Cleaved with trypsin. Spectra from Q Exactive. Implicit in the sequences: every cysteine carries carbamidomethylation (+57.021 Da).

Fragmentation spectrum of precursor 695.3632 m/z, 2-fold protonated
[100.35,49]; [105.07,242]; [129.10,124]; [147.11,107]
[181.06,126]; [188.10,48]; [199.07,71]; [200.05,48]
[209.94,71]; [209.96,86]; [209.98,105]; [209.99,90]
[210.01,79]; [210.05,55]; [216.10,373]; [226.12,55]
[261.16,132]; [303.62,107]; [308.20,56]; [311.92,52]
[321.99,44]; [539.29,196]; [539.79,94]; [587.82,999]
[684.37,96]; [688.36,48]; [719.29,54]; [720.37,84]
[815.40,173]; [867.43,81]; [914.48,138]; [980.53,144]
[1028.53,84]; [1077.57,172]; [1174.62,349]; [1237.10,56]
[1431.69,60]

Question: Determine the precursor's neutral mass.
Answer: 1388.712 Da, which is the difference m/z − 1.00728 multiplied by 2.

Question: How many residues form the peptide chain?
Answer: Residue count: 12.

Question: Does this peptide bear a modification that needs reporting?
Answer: Modifications to report: none.

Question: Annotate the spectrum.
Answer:
  147.11 y(1) +K
  261.16 y(2) +N
  720.37 y(6)
  867.43 y(7) +F
  980.53 y(8) +L
  1077.57 y(9) +P
  539.29 y(9) 2+
  1174.62 y(10) +P
  587.82 y(10) 2+
  216.10 b(2) +SQ
  129.10 y(1)-H2O
  199.07 b(2)-NH3
  188.10 a(2)
  226.12 int QP
  308.20 int PPL
  684.37 int PPLFTQ

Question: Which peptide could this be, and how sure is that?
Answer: SQPPLFTQMVNK
Reliability: 99%

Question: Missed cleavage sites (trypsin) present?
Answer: Missed cleavages: none.

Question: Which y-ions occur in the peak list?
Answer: y1, y2, y6, y7, y8, y9 and y10.

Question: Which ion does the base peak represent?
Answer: You are looking at y(10) 2+ at m/z 587.82, which corresponds to the last 10 residues (PPLFTQMVNK), charge 2+.